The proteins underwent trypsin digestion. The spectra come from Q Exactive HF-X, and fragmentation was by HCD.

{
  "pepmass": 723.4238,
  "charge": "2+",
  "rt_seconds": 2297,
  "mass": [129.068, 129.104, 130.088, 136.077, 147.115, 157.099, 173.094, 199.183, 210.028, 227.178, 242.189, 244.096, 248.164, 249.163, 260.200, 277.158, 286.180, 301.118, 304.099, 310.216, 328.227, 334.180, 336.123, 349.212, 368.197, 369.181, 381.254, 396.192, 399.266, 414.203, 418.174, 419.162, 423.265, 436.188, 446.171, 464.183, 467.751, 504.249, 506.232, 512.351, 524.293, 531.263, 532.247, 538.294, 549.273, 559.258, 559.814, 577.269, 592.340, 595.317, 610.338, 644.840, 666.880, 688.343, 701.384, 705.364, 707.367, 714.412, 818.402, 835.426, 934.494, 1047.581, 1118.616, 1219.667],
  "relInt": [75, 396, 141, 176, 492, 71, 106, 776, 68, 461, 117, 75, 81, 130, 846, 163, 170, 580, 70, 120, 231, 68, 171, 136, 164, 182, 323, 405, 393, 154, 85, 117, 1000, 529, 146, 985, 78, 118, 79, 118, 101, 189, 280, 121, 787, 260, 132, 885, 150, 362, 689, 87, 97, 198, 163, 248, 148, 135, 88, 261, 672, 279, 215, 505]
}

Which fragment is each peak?
129.104 → y1-H2O
130.088 → y1-NH3
147.115 → y1
199.183 → a2
227.178 → b2
248.164 → y2
286.180 → ITA internal
310.216 → b3-H2O
328.227 → b3
349.212 → y3
381.254 → b4-H2O
399.266 → b4
467.751 → y8^2+
512.351 → b5
524.293 → y9^2+
559.814 → y10^2+
592.340 → y5
610.338 → y11^2+
666.880 → y12^2+
707.367 → y6
714.412 → p-H2O^2+
818.402 → y7-NH3
835.426 → y7
934.494 → y8
1047.581 → y9
1118.616 → y10
1219.667 → y11

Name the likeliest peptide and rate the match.
LITAIVQDKDTTK
Conf.: 99%

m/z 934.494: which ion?
Ion y8 is the peak at m/z 934.494: the last 8 residues (VQDKDTTK), charge 1+.